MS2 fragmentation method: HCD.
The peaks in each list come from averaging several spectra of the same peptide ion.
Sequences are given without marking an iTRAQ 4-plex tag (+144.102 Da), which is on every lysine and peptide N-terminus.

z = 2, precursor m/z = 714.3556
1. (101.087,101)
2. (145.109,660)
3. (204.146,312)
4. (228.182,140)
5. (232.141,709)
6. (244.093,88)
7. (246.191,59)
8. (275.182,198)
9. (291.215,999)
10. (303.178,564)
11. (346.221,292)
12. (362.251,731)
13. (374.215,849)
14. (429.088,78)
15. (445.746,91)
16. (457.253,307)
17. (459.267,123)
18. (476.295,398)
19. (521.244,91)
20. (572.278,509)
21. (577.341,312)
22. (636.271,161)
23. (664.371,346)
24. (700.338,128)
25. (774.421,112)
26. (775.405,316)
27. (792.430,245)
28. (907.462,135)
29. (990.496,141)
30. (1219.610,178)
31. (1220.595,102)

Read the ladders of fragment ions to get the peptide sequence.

The uncharged mass of the precursor at m/z 714.3556 (2+) is 1426.697 Da.

y ladder from the C-terminus, baseline water + proton = 19.018:
y1 291.215: +272.197 = K(+144.10)
y2 362.251: +71.036 = A
y3 476.295: +114.044 = N
y4 577.341: +101.046 = T
y5 664.371: +87.030 = S
y6 792.430: +128.059 = Q
y7 907.462: +115.032 = D
Step from the final y ion to the whole peptide (MH+): 520.24 = residues not identified by this step

b ions: N-terminus first, starting mass one proton (1.007):
b1 232.141: +231.134 = S with the terminal +144.10
b2 303.178: +71.037 = A
b3 374.215: +71.037 = A
b5 636.271: +262.056 = maybe D + M(+15.99); order not shown

From b 374.215, y 907.462 and the neutral mass: 147.03 = M(+15.99)

Record: peptide SAAM[Oxidation]DQSTNAK, matched; mass 1426.697 Da, calculated.

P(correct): 99%
Fragment annotation: 291.215: y1 | 374.215: b3 | 362.251: y2 | 232.141: b1 | 145.109: cleaved tag | 303.178: b2 | 572.278: b5-CH4SO | 476.295: y3 | 664.371: y5 | 775.405: y6-NH3 | 204.146: a1 | 577.341: y4 | 457.253: b4-CH4SO | 346.221: a3 | 792.430: y6 | 275.182: a2 | 636.271: b5 | 990.496: y8-CH4SO | 907.462: y7 | 700.338: b6-CH4SO | 459.267: y3-NH3 | 774.421: y6-H2O | 244.093: internal-DQ